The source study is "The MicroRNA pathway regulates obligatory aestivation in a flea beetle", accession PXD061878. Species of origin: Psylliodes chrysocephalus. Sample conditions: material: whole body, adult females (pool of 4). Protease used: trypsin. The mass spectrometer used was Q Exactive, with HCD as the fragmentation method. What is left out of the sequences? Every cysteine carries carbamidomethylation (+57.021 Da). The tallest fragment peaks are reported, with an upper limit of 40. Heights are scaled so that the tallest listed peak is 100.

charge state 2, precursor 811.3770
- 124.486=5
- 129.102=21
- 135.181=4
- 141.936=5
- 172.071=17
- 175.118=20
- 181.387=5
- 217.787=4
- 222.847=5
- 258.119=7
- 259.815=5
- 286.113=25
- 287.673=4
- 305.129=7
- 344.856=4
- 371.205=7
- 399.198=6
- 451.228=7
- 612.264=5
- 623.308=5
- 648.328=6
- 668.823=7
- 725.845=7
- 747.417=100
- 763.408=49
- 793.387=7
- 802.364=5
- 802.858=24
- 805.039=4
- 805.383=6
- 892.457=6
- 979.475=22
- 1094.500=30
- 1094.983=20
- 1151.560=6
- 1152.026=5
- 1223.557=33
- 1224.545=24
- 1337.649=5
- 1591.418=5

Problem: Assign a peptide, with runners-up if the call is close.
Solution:
1. GNNLEDSEPSKFER [0.99]

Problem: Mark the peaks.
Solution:
| m/z | ion |
|---|---|
| 175.118 | y1 |
| 451.228 | y3 |
| 763.408 | y6 |
| 892.457 | y7 |
| 979.475 | y8 |
| 1094.500 | y9 |
| 1223.557 | y10 |
| 668.823 | y11²⁺ |
| 725.845 | y12²⁺ |
| 172.071 | b2 |
| 286.113 | b3 |
| 399.198 | b4 |
| 258.119 | a3 |
| 371.205 | a4 |
| 802.364 | precursor-H2O²⁺ |
| 802.858 | precursor-NH3²⁺ |